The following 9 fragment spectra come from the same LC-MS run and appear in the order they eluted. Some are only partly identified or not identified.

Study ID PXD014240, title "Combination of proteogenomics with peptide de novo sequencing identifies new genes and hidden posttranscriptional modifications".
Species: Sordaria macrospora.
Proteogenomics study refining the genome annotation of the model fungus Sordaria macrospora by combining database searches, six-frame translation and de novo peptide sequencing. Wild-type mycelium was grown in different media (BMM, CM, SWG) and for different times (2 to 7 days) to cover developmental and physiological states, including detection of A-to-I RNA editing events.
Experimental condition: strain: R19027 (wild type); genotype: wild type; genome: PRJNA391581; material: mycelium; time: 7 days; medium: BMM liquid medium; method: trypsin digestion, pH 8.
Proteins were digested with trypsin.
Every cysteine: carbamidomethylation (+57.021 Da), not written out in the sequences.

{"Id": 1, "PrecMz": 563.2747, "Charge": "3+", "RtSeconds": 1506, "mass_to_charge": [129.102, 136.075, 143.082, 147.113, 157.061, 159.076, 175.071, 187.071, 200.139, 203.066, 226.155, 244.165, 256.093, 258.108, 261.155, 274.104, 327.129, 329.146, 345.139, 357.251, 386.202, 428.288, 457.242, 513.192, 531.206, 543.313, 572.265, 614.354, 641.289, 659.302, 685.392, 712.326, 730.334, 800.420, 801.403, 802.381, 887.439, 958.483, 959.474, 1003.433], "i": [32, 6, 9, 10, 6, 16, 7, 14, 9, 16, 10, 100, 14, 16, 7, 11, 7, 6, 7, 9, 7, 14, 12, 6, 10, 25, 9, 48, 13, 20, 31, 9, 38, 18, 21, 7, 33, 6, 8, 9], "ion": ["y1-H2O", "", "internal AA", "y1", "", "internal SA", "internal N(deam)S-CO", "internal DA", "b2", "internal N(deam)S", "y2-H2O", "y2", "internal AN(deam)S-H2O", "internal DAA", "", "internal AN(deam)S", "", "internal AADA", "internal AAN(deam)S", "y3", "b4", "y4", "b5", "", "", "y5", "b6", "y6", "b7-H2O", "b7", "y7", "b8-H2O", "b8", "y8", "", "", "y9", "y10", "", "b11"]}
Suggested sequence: AKDAAN(deam)SAASDAADALPK
ID confidence: 0.99
Competing matches: none found

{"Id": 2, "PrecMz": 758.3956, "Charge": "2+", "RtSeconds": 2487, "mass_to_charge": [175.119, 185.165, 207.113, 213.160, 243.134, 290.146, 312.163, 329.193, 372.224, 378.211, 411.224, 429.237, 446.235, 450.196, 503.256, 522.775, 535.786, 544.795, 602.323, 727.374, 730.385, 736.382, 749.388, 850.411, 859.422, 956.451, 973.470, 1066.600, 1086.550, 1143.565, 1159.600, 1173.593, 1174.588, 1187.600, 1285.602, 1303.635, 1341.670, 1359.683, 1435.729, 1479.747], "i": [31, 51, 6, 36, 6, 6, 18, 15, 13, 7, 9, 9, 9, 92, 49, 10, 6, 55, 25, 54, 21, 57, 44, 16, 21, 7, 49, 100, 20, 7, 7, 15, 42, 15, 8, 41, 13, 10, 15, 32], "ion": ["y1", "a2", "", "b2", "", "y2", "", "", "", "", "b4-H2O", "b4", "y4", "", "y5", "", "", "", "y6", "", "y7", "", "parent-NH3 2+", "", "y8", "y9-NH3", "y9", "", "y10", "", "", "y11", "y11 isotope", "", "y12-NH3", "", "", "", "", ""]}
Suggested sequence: VLESLNEQVGGVDR via the M+1 peak
ID confidence: 0.99
Competing matches: none found

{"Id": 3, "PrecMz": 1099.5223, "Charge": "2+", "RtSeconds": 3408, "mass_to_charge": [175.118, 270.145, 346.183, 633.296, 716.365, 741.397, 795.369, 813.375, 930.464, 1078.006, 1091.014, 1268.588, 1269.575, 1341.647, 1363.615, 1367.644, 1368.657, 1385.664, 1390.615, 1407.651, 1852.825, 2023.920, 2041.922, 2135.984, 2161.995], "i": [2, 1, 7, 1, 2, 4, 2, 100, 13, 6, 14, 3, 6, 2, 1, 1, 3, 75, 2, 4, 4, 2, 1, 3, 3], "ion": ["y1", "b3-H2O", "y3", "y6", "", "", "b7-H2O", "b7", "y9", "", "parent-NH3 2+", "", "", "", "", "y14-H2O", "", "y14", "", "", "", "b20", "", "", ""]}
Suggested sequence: LSSIQFDPATGEPTVSAENGR + a sodium ion in place of a proton (+21.982 Da) (site open)
ID confidence: 0.40
Competing matches: none found

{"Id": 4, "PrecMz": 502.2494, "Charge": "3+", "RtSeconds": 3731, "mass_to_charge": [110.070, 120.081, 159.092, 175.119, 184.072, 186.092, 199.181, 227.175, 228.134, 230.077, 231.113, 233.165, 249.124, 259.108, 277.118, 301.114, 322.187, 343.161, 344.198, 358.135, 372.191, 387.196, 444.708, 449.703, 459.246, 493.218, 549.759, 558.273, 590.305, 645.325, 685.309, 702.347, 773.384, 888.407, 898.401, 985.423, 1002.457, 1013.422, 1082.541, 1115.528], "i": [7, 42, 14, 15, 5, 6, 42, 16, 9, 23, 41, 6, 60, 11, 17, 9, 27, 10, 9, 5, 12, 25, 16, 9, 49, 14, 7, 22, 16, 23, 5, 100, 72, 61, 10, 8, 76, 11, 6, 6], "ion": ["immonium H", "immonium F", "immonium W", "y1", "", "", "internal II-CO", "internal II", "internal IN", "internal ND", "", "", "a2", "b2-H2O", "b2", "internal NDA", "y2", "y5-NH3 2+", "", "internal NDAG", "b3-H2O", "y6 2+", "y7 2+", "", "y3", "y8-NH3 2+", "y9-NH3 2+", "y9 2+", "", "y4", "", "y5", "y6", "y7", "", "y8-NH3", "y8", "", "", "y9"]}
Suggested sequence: EFIINDAGWHFR
ID confidence: 0.99
Competing matches: none found

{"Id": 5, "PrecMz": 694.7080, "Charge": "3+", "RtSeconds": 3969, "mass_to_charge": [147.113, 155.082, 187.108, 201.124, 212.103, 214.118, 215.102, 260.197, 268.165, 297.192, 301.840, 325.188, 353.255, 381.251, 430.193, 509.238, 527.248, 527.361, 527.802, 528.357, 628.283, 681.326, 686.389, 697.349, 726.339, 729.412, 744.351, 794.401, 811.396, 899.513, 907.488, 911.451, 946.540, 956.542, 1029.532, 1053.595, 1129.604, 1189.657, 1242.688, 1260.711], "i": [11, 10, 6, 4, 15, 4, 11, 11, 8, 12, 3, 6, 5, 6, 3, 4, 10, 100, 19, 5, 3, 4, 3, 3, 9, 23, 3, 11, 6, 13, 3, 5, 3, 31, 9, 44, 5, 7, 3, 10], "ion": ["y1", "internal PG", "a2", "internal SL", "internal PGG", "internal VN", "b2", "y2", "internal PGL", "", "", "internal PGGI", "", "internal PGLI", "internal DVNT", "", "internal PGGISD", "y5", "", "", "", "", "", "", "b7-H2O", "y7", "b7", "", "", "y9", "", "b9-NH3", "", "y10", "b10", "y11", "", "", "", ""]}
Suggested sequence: VDVNTQSLATPGGISDPGLIK
ID confidence: 0.90
Competing matches: none found

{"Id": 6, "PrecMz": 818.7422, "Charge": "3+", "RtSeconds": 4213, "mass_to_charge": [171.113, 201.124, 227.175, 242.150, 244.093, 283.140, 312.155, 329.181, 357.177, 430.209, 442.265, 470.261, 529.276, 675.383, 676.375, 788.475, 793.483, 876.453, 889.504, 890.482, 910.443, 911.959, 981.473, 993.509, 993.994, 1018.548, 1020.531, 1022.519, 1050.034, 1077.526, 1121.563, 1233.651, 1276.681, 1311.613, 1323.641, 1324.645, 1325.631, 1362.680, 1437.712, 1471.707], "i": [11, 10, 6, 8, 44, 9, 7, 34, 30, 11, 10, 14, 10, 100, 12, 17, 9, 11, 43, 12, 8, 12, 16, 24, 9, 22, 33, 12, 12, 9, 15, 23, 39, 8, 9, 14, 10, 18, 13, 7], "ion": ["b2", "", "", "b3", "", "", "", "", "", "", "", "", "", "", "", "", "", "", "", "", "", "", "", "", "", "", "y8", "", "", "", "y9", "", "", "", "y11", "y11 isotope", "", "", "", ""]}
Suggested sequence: IGAYDNAAQILSDTPTYAHYLR via the M+1 peak
ID confidence: 0.60
Competing matches: GGEILNFVVMLRDETTNTDTTK [0.10]

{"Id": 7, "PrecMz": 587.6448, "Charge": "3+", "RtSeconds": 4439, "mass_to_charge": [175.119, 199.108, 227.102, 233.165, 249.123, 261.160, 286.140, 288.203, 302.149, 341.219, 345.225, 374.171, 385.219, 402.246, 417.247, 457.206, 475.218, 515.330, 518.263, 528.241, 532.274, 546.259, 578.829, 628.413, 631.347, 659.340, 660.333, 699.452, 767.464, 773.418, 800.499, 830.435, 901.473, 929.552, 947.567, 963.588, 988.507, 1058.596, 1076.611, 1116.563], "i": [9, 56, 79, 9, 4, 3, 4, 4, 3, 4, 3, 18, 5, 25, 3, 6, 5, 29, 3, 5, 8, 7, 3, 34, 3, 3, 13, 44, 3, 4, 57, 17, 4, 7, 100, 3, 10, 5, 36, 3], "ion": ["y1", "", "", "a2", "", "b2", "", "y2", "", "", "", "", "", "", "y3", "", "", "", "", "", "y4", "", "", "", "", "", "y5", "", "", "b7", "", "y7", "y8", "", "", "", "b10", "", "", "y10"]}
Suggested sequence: FIGDLVQSAGLQDELR
ID confidence: 0.90
Competing matches: none found

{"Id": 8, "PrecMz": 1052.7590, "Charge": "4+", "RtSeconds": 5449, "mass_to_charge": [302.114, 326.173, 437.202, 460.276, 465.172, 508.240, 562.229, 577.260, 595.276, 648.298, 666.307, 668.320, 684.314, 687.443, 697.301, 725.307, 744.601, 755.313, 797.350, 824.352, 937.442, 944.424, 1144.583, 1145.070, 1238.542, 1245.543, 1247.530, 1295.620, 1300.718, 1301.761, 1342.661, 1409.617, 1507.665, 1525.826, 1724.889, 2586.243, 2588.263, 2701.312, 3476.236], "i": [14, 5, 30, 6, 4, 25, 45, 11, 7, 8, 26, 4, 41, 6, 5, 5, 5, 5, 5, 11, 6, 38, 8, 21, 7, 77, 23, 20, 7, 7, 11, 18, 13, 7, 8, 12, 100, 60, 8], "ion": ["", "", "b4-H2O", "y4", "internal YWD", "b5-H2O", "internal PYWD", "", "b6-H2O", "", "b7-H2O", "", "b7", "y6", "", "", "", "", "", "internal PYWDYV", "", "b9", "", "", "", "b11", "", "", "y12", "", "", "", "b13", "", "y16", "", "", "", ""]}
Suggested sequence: EPLDASAPYWDYVIGNEGEAAAYAESHGLNITDVKEIAK via the M+1 peak
ID confidence: 0.25
Competing matches: EPLDASAPYWDYVIGNEGEAAAYAESHGLN(deam)ITDVKEIAK [0.25]; EPLDASAPYWDYVIGN(deam)EGEAAAYAESHGLNITDVKEIAK [0.05]

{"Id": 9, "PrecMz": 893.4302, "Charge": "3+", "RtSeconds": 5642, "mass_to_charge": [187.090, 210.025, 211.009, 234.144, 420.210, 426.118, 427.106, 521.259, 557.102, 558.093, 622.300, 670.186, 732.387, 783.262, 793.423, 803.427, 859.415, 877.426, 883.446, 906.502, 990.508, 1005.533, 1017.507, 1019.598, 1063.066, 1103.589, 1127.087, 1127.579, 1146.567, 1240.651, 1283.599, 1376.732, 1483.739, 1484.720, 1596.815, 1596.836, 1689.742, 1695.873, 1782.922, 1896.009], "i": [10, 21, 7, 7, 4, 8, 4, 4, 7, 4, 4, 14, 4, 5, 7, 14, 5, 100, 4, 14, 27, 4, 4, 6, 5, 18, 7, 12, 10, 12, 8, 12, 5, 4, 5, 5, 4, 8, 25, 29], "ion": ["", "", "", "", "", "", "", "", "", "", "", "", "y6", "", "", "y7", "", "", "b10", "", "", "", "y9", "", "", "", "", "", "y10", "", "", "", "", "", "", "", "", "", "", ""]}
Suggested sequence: VALADAGDGISDSNFVEDVADN(deam)TILR
ID confidence: 0.55
Competing matches: none found